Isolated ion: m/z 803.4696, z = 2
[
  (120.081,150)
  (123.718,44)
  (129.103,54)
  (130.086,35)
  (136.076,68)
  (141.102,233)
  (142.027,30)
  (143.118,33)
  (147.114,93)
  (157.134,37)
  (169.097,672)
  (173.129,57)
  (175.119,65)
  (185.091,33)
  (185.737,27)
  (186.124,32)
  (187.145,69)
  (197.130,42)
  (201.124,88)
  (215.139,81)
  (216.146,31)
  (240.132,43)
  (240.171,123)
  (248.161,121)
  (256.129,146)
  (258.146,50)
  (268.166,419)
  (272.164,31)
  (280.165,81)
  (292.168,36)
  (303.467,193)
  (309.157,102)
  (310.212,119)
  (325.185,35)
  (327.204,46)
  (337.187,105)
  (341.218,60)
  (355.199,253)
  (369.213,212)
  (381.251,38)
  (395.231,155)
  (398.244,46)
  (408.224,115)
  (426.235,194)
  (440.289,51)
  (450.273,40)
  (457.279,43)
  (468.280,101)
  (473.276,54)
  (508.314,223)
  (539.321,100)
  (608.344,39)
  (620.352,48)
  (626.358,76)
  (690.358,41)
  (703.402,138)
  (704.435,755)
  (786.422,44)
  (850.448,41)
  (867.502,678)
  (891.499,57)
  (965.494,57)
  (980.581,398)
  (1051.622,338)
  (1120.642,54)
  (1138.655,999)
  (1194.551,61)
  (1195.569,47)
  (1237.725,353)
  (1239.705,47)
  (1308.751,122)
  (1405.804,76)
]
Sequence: LSPAVSAIYPVLFTK
Assignment confidence: 0.99
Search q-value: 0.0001
Protein: LD27185p (GstO2, Q7K206)
Measured neutral mass: 1604.925 Da
Residues the ladder does not order: L1-S2, P10-V11
Ion assignments:
m/z 120.081: imm F
m/z 129.103: y1-H2O
m/z 130.086: y1-NH3
m/z 136.076: imm Y
m/z 141.102: PA-CO internal
m/z 147.114: y1
m/z 169.097: PA internal
m/z 173.129: a2
m/z 185.091: SP internal
m/z 197.130: PV internal
m/z 201.124: b2
m/z 248.161: y2
m/z 256.129: SPA internal
m/z 258.146: AVS internal
m/z 268.166: PAV internal
m/z 272.164: SAI internal
m/z 280.165: b3-H2O
m/z 310.212: PVL internal
m/z 341.218: a4
m/z 355.199: SPAV internal
m/z 369.213: b4
m/z 395.231: y3
m/z 426.235: PAVSA internal
m/z 440.289: a5
m/z 450.273: b5-H2O
m/z 457.279: PVLF internal
m/z 468.280: b5
m/z 473.276: IYPV internal
m/z 508.314: y4
m/z 539.321: PAVSAI internal
m/z 608.344: b7-H2O
m/z 626.358: b7
m/z 703.402: y13 2+
m/z 704.435: y6
m/z 867.502: y7
m/z 980.581: y8
m/z 1051.622: y9
m/z 1120.642: y10-H2O
m/z 1138.655: y10
m/z 1237.725: y11
m/z 1308.751: y12
m/z 1405.804: y13

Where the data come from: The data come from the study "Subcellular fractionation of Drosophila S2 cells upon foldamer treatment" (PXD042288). This sample is of Drosophila melanogaster origin. The sample: material: cultured cells; medium: Schneider's Drosophila medium; time: 48 h. The peptides come from proteins digested with trypsin. Data were collected with HCD fragmentation on Q Exactive HF.